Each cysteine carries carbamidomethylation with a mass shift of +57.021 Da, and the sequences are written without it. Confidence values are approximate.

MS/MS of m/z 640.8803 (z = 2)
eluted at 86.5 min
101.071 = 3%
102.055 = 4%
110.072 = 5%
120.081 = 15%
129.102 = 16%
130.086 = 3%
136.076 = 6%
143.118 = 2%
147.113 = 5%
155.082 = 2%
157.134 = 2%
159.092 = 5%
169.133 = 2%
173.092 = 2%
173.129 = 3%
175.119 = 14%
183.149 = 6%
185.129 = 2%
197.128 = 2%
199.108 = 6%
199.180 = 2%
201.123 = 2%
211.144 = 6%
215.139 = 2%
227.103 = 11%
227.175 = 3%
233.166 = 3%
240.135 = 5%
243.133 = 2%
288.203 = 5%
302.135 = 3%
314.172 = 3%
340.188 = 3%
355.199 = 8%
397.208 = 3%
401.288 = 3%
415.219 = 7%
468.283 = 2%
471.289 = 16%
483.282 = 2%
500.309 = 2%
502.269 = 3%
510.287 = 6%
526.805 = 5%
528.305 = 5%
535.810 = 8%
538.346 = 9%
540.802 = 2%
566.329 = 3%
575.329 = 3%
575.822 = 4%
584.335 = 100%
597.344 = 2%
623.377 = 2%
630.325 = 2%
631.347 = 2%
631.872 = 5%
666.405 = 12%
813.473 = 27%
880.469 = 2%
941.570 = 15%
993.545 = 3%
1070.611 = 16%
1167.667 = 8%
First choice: IPEKFQHILR, 99%
Elemental formula: C60H97N17O14
Calculated mass: 1279.7401 Da
Cleavages seen: 9 of 9
Organism: Homo sapiens
Precursor neutral mass: 1279.746 Da
Cleavage: one end was not made by the enzyme
Residues the ladder does not order: none
Peak assignments:
imm Q	101.07
imm E	102.06
imm H	110.07
imm F	120.08
y1	175.12
a2	183.15
PE-CO internal	199.11
IL-CO internal	199.18
b2	211.14
PE internal	227.10
IL internal	227.18
y2	288.20
b3	340.19
PEK internal	355.20
y3	401.29
b4	468.28
y7^2	471.29
PEKF internal	502.27
y8-H2O^2	526.81
y8^2	535.81
y4	538.35
y9-H2O^2	575.33
y9-NH3^2	575.82
y9^2	584.34
b5-H2O	597.34
PEKFQ internal	630.33
prec-H2O^2	631.87
y5	666.41
y6	813.47
b7	880.47
y7	941.57
b8	993.55
y8	1070.61
y9	1167.67

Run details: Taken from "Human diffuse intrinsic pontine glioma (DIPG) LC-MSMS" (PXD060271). The biological source of the sample is Homo sapiens. The peptides come from proteins digested with trypsin. The measurements used Q Exactive HF as the mass spectrometer and HCD for fragmentation.